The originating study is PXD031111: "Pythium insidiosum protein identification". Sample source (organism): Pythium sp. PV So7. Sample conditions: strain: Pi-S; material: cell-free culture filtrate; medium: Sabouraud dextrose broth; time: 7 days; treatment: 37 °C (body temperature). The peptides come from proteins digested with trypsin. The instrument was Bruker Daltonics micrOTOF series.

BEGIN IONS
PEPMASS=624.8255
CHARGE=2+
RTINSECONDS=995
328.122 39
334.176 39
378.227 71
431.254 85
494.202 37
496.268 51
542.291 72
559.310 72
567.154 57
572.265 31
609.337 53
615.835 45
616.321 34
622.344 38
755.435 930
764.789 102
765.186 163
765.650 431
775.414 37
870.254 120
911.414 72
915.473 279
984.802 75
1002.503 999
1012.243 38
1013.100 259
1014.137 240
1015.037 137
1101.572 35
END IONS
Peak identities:
431.254 → y4
559.310 → y5 +Q
755.435 → y7 +PV
378.227 → y7 2+
915.473 → y8 +C[+57.0215]
1002.503 → y9 +S
1101.572 → y10 +V
334.176 → b3 +FVS
494.202 → b4 +C[+57.0215]
542.291 → y5-NH3
616.321 → parent-NH3 2+
609.337 → internal PVQGNI
Proposed sequence: FVSC[+57.0215]PVQGNIK
Probability correct: 0.99
PTMs: carbamidomethylation on C4; Chemical formula: C55H89N15O16S; Theoretical neutral mass: 1247.6332 Da; Explained intensity: 58%; Bonds covered: 6 of 10; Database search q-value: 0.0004; Source protein: Expansin-like EG45 domain-containing protein (P43SY_006266, A0AAD5LHK2); Residues the ladder does not order: P5-V6, G8-K11